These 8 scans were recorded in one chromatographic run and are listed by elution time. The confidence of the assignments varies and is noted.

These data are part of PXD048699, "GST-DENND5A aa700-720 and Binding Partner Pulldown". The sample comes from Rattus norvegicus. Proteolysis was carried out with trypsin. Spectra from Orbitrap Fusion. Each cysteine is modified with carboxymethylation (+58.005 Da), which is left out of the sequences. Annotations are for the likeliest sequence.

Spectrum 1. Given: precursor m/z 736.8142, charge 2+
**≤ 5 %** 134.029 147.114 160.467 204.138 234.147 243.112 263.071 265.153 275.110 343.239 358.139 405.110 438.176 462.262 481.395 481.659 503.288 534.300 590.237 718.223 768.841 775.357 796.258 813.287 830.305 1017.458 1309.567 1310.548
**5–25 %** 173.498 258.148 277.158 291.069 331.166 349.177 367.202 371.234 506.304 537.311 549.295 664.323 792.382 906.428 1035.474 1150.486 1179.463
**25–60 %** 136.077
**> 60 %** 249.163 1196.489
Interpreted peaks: 147.11 = y1 +K, 234.15 = y2 +S, 349.18 = y3 +S[Formyl], 462.26 = y4 +I, 549.30 = y5 +S, 664.32 = y6 +D, 792.38 = y7 +Q, 906.43 = y8 +N, 1035.47 = y9 +E, 1196.49 = y10 +C, 1309.57 = y11 +I, 277.16 = b2 +YI, 438.18 = b3 +C, 331.17 = y3-18, 775.36 = y7-17, 1017.46 = y9-18, 1179.46 = y10-17, 590.24 = y10-17(2+), 249.16 = a2, 243.11 = internal NQ, 263.07 = internal CE-28, 275.11 = internal IC, 291.07 = internal CE, 358.14 = internal NQD, 405.11 = internal CEN, 136.08 = imm Y
Best match: YICENQDSIS[Formyl]SK
Certainty: strong
Competing matches: YICENQDSISS[Formyl]K [very weak]
These differ only in where the modification sits.
Bond coverage: 11 of 11
Precursor neutral mass: 1471.614 Da
Residues whose order the peaks leave open: none

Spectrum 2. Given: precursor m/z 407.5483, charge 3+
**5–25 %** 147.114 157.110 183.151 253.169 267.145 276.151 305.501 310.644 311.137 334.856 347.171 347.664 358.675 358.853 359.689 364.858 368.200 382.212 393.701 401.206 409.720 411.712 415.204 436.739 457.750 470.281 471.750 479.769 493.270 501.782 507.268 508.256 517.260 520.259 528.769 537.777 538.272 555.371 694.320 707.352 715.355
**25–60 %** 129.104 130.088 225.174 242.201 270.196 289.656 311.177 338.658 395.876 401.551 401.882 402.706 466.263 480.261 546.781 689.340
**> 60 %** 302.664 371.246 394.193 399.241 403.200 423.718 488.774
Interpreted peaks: no assignments
Best match: none found
Precursor neutral mass: 1219.623 Da

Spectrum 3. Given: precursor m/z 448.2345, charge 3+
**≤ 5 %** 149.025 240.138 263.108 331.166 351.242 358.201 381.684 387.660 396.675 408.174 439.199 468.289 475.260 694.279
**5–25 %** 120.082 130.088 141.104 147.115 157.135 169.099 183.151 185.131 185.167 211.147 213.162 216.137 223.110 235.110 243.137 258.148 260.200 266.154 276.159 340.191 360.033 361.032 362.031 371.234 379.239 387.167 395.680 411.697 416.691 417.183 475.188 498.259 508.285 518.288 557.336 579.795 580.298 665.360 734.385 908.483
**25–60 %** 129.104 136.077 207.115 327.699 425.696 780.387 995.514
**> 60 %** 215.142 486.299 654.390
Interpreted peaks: 147.12 = y1 +K, 260.20 = y2 +L, 518.29 = y4 +ET[Formyl], 665.36 = y5 +F, 780.39 = y6 +D, 908.48 = y7 +K, 995.51 = y8 +S, 498.26 = y8(2+), 579.80 = y9(2+) +Y, 185.13 = b2 +IA, 129.10 = y1-18, 130.09 = y1-17, 371.23 = y3-18, 331.17 = b6-17(2+), 157.14 = a2, 120.08 = imm F, 136.08 = imm Y, 580.30 = y9(2+) 13C
Best match: IAYSKDFET[Formyl]LK
Certainty: strong
Bond coverage: 8 of 10
Precursor neutral mass: 1341.682 Da
Residues whose order the peaks leave open: I1-A2, E8-T9

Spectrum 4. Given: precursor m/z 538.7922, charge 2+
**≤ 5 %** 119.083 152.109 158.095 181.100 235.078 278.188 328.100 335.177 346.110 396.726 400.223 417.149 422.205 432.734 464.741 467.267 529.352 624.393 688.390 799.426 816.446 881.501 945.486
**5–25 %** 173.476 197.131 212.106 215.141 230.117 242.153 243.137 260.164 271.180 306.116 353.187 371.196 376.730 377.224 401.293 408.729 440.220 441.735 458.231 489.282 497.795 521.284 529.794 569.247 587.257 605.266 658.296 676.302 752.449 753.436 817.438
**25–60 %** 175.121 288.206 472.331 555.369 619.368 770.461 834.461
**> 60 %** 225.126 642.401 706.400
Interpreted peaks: 175.12 = y1 +R, 288.21 = y2 +I, 401.29 = y3 +I, 472.33 = y4 +A, 619.37 = y5 +M[Oxidation], 706.40 = y6 +S, 834.46 = y7 +Q, 243.14 = b2 +[Formyl]-LT, 371.20 = b3 +Q, 458.23 = b4 +S, 605.27 = b5 +M[Oxidation], 676.30 = b6 +A, 158.10 = y1-17, 271.18 = y2-17, 555.37 = y5-64, 642.40 = y6-64, 688.39 = y6-18, 770.46 = y7-64, 816.45 = y7-18, 817.44 = y7-17, 408.73 = y7-18(2+), 225.13 = b2-18, 353.19 = b3-18, 440.22 = b4-18, 587.26 = b5-18, 658.30 = b6-18, 215.14 = a2, 529.79 = precursor-18(2+), 212.11 = internal TQ-18, 230.12 = internal TQ, 235.08 = internal SM[Oxidation], 306.12 = internal SM[Oxidation]A
Best match: [Formyl]-LTQSM[Oxidation]AIIR
Certainty: strong
Bond coverage: 7 of 8
Precursor neutral mass: 1075.570 Da
Residues whose order the peaks leave open: L1-T2

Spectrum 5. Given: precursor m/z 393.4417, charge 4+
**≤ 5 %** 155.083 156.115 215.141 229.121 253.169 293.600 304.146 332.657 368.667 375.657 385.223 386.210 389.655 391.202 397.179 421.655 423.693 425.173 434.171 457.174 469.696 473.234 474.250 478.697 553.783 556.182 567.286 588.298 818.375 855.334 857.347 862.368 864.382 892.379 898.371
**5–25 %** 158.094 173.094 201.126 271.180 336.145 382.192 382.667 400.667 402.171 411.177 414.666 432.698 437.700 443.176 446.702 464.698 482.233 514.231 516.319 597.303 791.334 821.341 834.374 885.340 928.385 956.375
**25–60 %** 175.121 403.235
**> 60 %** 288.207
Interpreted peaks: 175.12 = y1 +R, 288.21 = y2 +I, 403.24 = y3 +D, 516.32 = y4 +L, 885.34 = b8, 956.38 = b9 +A, 158.09 = y1-17, 271.18 = y2-17, 385.22 = y3-18, 386.21 = y3-17, 821.34 = b8-64, 892.38 = b9-64, 857.35 = a8, 928.39 = a9, 201.13 = internal IS, 229.12 = internal LD
Best match: AEISM[Oxidation]LEGAVLDIR, carrying a calcium ion in place of two protons (+37.947 Da) at an undetermined site
Certainty: weak
Precursor neutral mass: 1569.738 Da

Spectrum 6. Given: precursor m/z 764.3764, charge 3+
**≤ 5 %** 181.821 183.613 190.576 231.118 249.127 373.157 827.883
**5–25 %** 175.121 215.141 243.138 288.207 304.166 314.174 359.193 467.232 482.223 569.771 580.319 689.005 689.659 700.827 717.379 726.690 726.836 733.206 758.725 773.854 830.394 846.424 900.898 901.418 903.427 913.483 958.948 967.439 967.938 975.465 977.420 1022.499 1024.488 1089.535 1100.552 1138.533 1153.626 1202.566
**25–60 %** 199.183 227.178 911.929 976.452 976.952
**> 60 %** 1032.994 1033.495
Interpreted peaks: 175.12 = y1 +R, 304.17 = y2 +E, 467.23 = y3 +Y, 580.32 = y4 +L, 717.38 = y5 +H, 359.19 = y5(2+), 846.42 = y6 +E, 975.47 = y7 +E, 1138.53 = y8 +Y, 569.77 = y8(2+), 773.85 = y11(2+) +E[Cation:Na]EK, 830.39 = y12(2+) +L, 911.93 = y13(2+) +Y, 976.45 = y14(2+) +E, 1032.99 = y15(2+) +L, 1089.54 = y16(2+) +L, 726.69 = y16(3+), 227.18 = b2 +LL, 1153.63 = b9, 967.44 = y14-18(2+), 967.94 = y14-17(2+), 1024.49 = y15-17(2+), 199.18 = a2, 215.14 = internal LE-28, 243.14 = internal LE, 976.95 = y14(2+) 13C, 1033.50 = y15(2+) 13C
Best match: LLLEYLEEKYEEHLYER + a sodium ion in place of a proton (+21.982 Da) (site open)
Certainty: strong
Precursor neutral mass: 2290.107 Da

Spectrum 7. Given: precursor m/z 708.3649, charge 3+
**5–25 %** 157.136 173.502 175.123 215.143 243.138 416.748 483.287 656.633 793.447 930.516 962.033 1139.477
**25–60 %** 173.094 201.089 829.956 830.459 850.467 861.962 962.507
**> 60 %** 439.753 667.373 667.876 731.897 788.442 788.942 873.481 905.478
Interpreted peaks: 175.12 = y1 +R, 439.75 = y7(2+), 667.37 = y12(2+), 731.90 = y13(2+) +E, 788.44 = y14(2+) +L, 861.96 = y15(2+) +M[Oxidation], 905.48 = y16(2+) +S, 201.09 = b2 +AE, 829.96 = y15-64(2+), 873.48 = y16-64(2+), 173.09 = a2, 215.14 = internal EI-28, 243.14 = internal EI, 667.88 = y12(2+) 13C, 788.94 = y14(2+) 13C, 830.46 = y15-64(2+) 13C
Best match: AEISM[Oxidation]LEGAVLDIRYGVS[Formyl]R
Certainty: very weak
Precursor neutral mass: 2122.073 Da

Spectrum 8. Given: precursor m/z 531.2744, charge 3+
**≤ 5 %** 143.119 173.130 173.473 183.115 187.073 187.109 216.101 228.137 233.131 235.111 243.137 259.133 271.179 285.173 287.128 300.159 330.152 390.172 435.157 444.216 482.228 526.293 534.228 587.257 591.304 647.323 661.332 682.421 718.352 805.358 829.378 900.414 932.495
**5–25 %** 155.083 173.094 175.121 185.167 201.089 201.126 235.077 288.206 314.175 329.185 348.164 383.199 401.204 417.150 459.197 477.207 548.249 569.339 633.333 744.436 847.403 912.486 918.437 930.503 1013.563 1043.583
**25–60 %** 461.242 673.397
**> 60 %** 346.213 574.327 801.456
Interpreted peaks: no assignments
Best match: no peptide assigned
Precursor neutral mass: 1590.801 Da